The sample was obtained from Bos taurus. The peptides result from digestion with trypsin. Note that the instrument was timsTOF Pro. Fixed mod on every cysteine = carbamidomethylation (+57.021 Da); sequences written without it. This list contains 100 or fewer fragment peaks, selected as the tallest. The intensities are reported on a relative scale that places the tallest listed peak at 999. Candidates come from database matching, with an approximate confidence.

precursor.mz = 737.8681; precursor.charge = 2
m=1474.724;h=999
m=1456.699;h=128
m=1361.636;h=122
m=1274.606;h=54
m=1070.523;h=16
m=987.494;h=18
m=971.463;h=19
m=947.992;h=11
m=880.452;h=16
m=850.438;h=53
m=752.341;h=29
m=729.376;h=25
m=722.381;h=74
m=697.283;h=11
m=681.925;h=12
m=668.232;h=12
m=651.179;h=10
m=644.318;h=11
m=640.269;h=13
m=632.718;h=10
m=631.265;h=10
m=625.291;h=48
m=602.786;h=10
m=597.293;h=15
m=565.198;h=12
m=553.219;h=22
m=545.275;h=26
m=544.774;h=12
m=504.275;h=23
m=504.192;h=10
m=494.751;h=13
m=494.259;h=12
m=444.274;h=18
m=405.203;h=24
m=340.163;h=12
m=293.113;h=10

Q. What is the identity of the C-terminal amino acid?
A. The residue is arginine (R).

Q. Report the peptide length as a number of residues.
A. Its length is 13 residues.

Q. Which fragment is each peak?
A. 405.203: y3, 504.275: y4, 722.381: y6, 850.438: y7, 987.494: y8, 544.774: y9++, 1274.606: y11, 1361.636: y12, 625.291: b6, 1070.523: b10, 597.293: a6, 1474.724: parent

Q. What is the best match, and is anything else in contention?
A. ISADTHQFAVTER (confidence 0.99)

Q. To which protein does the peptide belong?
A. Endoplasmic reticulum-Golgi intermediate compartment protein (ERGIC2, Q0IIJ1), residues 263 to 275.